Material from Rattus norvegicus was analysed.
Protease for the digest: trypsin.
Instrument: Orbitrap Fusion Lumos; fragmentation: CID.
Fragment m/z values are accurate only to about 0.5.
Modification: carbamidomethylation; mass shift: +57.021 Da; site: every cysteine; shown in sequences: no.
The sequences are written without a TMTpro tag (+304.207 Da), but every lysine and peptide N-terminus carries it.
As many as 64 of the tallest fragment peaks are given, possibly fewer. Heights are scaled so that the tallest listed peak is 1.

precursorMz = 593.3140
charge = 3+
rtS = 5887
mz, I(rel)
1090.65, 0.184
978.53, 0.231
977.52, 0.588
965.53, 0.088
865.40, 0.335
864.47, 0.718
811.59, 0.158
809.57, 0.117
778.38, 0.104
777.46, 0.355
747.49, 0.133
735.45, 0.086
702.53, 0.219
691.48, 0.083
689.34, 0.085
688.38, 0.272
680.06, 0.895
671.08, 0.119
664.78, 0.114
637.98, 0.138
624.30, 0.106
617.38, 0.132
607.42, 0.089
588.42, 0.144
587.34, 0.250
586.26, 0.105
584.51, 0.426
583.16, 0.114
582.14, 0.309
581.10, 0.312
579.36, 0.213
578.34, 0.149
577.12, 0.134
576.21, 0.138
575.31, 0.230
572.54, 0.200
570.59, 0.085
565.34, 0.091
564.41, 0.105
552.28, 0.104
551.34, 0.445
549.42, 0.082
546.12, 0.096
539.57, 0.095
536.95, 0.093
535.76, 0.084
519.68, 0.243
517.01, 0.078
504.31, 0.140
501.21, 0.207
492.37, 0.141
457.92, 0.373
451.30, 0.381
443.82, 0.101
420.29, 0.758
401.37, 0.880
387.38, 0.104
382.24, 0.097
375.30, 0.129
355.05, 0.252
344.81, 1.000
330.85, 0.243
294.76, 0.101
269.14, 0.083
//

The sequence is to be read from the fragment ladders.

Precursor m/z 593.3140 at 3+ works out to 1776.920 Da neutral mass.

From a start of water plus a proton (19.018), the y ions read from the C-terminal end:
y? 375.30: +356.28 = an unread stretch
y? 504.31: +129.01 = E
y? 617.38: +113.07 = L/I
y? 777.46: +160.08 = C(+57.02)
y? 864.47: +87.01 = S
y? 977.52: +113.05 = L/I
y? 1090.65: +113.13 = L/I
The last y ion falls 687.28 short of MH+, which corresponds to an unread stretch

With a proton (1.007) as the starting point, the b ladder from the N-terminus reads:
b1 420.29: +419.28 = D with the terminal +304.21
b2 551.34: +131.05 = M
b3 688.38: +137.04 = H

Result: DMHLLSCLE<356.28>, incomplete where a mass is shown. L = Leu or Ile.

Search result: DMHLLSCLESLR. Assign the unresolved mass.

356.28 Da is SLR, whose residues add up to 356.217.
The peptide's calculated mass is 1776.919 Da.

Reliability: 99%
Identified fragments: y3 (375.30), y4 (504.31), y5 (617.38), y6 (777.46), y7 (864.47), y8 (977.52), y9 (1090.65), y9++ (546.12), y11++ (680.06), b1 (420.29), b2 (551.34), b3 (688.38), b3++ (344.81), b4++ (401.37), b5++ (457.92), b7++ (581.10), b8++ (637.98), b9++ (702.53), b6-H2O++ (492.37), b2 isotope (552.28), b3 isotope (689.34), y6 isotope (778.38), y7 isotope (865.40), y8 isotope (978.53)